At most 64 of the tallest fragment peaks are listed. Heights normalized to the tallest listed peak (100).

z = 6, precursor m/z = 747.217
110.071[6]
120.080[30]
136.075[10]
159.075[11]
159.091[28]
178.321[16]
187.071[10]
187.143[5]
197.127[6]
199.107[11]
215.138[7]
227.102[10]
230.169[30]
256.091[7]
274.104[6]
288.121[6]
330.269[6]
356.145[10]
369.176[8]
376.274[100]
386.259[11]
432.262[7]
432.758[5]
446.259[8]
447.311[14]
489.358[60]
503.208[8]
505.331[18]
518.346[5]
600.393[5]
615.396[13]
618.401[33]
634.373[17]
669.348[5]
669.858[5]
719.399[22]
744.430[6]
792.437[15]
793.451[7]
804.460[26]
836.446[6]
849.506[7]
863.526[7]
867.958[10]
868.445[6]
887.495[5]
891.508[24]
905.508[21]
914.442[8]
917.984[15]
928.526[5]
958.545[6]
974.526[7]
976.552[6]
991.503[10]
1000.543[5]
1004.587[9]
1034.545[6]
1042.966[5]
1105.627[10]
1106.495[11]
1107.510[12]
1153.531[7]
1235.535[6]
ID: FK(+229.16)ETGVITPEEFVAAGDHLVHHC(+57.02)PTWQWATGEELK(+229.16) (confidence 90%)
Share of listed intensity explained: 65% | Backbone bonds with an ion: 13 of 34 | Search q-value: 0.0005 | Protein's organism: Homo sapiens | Measured neutral mass: 4477.258 Da
Ion assignments:
376.274: y1
489.358: y2
618.401: y3
120.080: imm(F)
230.169: tag ion
159.091: imm(W)
804.460: y5
891.508: b6
905.508: y6
505.331: b2
634.373: b3
792.437: b5
159.075: internal TG
199.107: internal TP
356.145: internal PEE
1105.627: b8
227.102: internal PE
187.071: internal GE
1004.587: b7
503.208: internal PEEF
446.259: b6^2
215.138: internal IT
197.127: internal IT-H2O
836.446: b21^3
958.545: y7-H2O
976.552: y7
110.071: imm(H)
887.495: y6-H2O
187.143: internal IT-CO
600.393: y3-H2O

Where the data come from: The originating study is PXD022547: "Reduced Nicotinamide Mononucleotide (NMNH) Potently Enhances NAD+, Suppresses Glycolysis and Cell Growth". The analysed material came from Homo sapiens. Sample details: material: cultured cells. Proteolysis: trypsin. The mass spectrometer used was Orbitrap Fusion Lumos, with HCD as the fragmentation method.